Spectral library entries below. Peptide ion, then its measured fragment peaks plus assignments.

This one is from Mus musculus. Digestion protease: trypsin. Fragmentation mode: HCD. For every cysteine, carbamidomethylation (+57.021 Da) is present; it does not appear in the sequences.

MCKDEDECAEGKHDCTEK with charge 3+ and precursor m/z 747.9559
104.053	668	imm(M)
129.102	858	y1-H2O
130.086	160	y1-NH3
133.043	216	imm(C(cam))
147.113	270	y1
149.074	901	?
155.990	39	?
175.090	56	?
186.124	138	int GK
245.077	52	int DE
258.145	136	y2-H2O
264.083	239	a2
271.122	102	?
272.107	98	?
275.052	214	?
276.155	45	y2
289.132	200	int CK
292.078	519	b2
305.554	81	?
305.575	339	?
377.203	99	y3
395.163	181	y6++
404.160	45	int CKD
410.214	51	?
487.721	180	y8++
535.200	59	b4
537.233	236	y4
552.241	43	y9++
645.261	88	?
650.929	190	y16+++
652.259	304	y5
667.775	166	y11++
669.423	177	?
698.269	50	?
698.604	150	?
704.275	376	y17+++
717.458	999	?
723.292	100	y12-H2O++
726.463	421	?
732.298	244	y12++
736.277	52	?
739.452	262	?
742.284	129	prec-NH3+++
779.271	119	b6
789.319	486	y6
828.332	44	?
845.327	45	y14-H2O++
853.810	42	?
854.333	190	y14++
894.335	99	?
902.840	209	y15-H2O++
911.845	704	y15++
966.890	175	y16-H2O++
974.440	322	y8
975.894	749	y16++
982.854	102	?
1028.401	40	?
1048.381	42	b17++
1055.908	143	y17++
1056.409	203	y17++ 13C
1085.713	161	?
1103.479	200	y9
1174.509	56	y10
1334.553	50	y11
Chance of being right: 99%

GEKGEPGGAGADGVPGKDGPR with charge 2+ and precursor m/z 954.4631
102.977	19	?
106.049	88	?
106.105	61	?
106.109	19	?
129.102	541	?
156.407	42	?
168.113	20	?
175.119	59	y1
187.072	45	b2
238.610	21	?
240.134	39	?
297.156	96	b3-H2O
305.572	138	?
312.167	22	y3-NH3
315.167	171	b3
329.193	974	y3
354.177	100	b4-H2O
372.188	131	b4
444.219	72	y4
465.212	26	?
472.206	20	?
473.236	150	a5
483.220	102	b5-H2O
501.230	801	b5
526.226	124	?
567.253	42	?
607.357	23	?
627.316	19	y14++
654.324	21	?
682.318	66	?
695.349	23	y16-H2O++
704.352	462	y16++
712.331	37	b8
726.389	666	y7
759.871	44	y17-H2O++
783.363	81	b9
797.384	123	y18++
816.876	20	?
828.397	81	?
840.392	47	b10
861.431	268	y19++
882.479	564	y9
883.394	104	?
911.426	20	b11
926.437	106	?
936.466	21	?
945.460	178	prec-H2O++
996.477	22	?
997.503	90	y10
1026.447	254	b12
1068.542	25	y11
1079.517	53	?
1125.562	165	y12
1164.531	24	b14-H2O
1182.538	243	b14
1196.612	60	y13
1253.630	77	y14
1310.654	66	y15
1390.689	51	?
1407.492	20	?
1407.696	999	y16
1561.727	22	b18-H2O
1579.731	115	b18
1593.762	89	y18
Chance of being right: 99%

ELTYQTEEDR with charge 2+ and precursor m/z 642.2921
101.071	101	imm(Q)
102.055	91	a1
110.072	111	?
129.066	53	?
129.102	83	?
135.122	324	?
136.076	762	imm(Y)
141.066	39	?
143.118	47	?
153.133	39	?
158.092	38	y1-NH3
171.113	48	?
175.119	462	y1
181.097	69	?
185.092	53	?
187.144	53	?
192.144	223	?
197.128	259	?
212.103	46	int QT-H2O
215.139	999	a2
219.113	54	?
225.123	198	b2-H2O
230.113	46	int QT
231.098	39	int TE
237.123	521	int TY-CO
243.134	333	b2
247.108	41	int TY-H2O
254.113	54	?
265.118	138	int TY
275.102	38	?
280.165	38	?
290.146	217	y2
291.212	77	?
292.129	120	int YQ
298.176	41	?
308.160	131	?
316.196	69	?
325.150	38	?
326.171	371	b3-H2O
344.181	97	b3
373.217	117	?
380.167	83	y6-H2O++
393.177	40	int TYQ
419.188	186	y3
443.229	217	?
461.239	47	?
462.190	35	y7-NH3++
471.226	50	?
472.287	67	?
489.233	34	b4-H2O
530.221	35	y4-H2O
548.231	207	y4
628.364	168	?
631.269	38	y5-H2O
633.842	46	?
649.278	805	y5
742.300	60	?
759.326	177	y6-H2O
760.312	328	y6-NH3
774.915	65	?
777.337	606	y6
905.364	37	?
940.399	509	y7
1041.447	556	y8
Chance of being right: 99%

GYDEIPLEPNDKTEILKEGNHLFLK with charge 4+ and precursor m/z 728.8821
101.071	100	?
110.071	116	imm(H)
120.081	191	imm(F)
129.102	508	y1-H2O
135.122	280	?
136.076	690	imm(Y)
147.113	159	y1
173.128	141	?
175.119	92	?
183.113	78	?
183.149	617	int IP-CO
185.128	77	?
187.144	155	?
193.097	999	a2
200.139	103	?
201.123	186	?
211.144	526	int IP
215.139	277	int EI-CO
217.082	152	int DE-CO
221.092	302	b2
228.134	93	?
229.154	285	?
242.149	225	?
243.134	120	int EI
245.076	743	int DE
260.197	103	y2
261.160	80	int LF
286.176	98	?
302.098	74	?
305.569	155	?
316.150	188	?
336.118	468	b3
339.166	103	?
340.186	465	int EIP
344.181	116	int TEI
358.160	99	int DEI
407.265	174	y3
437.165	149	a4
455.222	80	int PNDK
465.161	335	b4
468.208	134	?
500.271	86	?
550.250	86	?
666.367	101	?
703.376	115	?
720.398	268	?
731.443	106	?
779.092	462	y20+++
798.398	80	b21+++
828.473	142	y7
860.486	172	?
925.490	76	?
957.513	213	y8
973.562	133	?
990.033	124	y17-NH3++
998.545	563	y17++
1038.536	75	?
1054.059	90	y18-H2O++
1063.069	140	y18++
1085.622	126	?
1102.612	126	?
1120.111	79	?
1168.137	146	y20++
1230.667	95	?
Chance of being right: 99%